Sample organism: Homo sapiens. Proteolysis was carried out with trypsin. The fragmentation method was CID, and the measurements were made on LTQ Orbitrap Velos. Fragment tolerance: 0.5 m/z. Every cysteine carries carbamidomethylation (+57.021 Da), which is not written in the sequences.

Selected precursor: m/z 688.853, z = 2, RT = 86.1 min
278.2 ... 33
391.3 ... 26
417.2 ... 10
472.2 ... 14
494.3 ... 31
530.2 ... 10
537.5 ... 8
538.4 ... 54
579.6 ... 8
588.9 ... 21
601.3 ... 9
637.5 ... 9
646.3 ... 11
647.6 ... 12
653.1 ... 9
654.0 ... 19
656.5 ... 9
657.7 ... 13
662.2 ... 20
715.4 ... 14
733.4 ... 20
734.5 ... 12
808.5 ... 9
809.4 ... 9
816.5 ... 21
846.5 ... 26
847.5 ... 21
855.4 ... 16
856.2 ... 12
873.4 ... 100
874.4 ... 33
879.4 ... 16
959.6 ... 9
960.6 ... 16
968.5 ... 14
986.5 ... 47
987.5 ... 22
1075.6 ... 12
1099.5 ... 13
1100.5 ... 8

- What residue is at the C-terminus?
  Lysine, K.

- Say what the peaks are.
  417.2 is y3 +M[Oxidation]DK[Label:13C(6)15N(2)] | 530.2 is y4 +I | 601.3 is y5 +A | 715.4 is y6 +N | 816.5 is y7 +T | 873.4 is y8 +G | 986.5 is y9 +L | 1099.5 is y10 +I | 278.2 is b2 +YN | 391.3 is b3 +I | 960.6 is b9 | 968.5 is y9-H2O | 874.4 is y8 isotope | 987.5 is y9 isotope | 1100.5 is y10 isotope

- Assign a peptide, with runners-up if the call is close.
  YNILGTNAIM[Oxidation]DK[Label:13C(6)15N(2)]
Confidence in the match: 99%

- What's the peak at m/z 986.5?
  m/z 986.5: y9, the last 9 residues (LGTNAIMDK), charge 1+.